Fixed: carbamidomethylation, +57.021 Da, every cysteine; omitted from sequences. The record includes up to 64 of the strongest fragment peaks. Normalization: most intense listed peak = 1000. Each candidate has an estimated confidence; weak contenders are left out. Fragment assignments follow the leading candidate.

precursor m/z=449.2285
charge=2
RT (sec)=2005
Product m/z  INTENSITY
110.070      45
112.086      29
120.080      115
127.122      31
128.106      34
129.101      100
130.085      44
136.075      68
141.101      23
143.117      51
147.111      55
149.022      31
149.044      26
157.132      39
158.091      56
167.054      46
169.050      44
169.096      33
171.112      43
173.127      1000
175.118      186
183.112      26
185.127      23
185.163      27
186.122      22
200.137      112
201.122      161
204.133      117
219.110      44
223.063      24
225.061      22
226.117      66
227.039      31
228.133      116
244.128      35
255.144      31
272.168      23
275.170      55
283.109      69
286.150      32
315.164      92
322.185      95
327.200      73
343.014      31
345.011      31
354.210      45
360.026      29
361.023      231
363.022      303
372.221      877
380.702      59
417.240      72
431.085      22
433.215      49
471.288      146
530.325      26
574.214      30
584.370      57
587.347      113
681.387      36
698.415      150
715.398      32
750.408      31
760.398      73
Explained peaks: imm. R-NH3 = 112.09, imm. Y = 136.08, y1-NH3 = 158.09, y1 = 175.12, a2 = 283.11, y2-H2O = 286.15, y3 = 417.24, y4 = 530.33, y5 = 587.35, y6 = 750.41
Matches: {"M[+15.9949]YGILER": 0.90}
Chemical formula: C39H64N10O12S; Calculated monoisotopic mass: 896.4426 Da; Precursor mass error: -0.2 ppm; Residues the ladder does not order: L5-E6

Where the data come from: Proteins were subjected to digestion with trypsin. What were the spectra measured on? Q Exactive HF-X.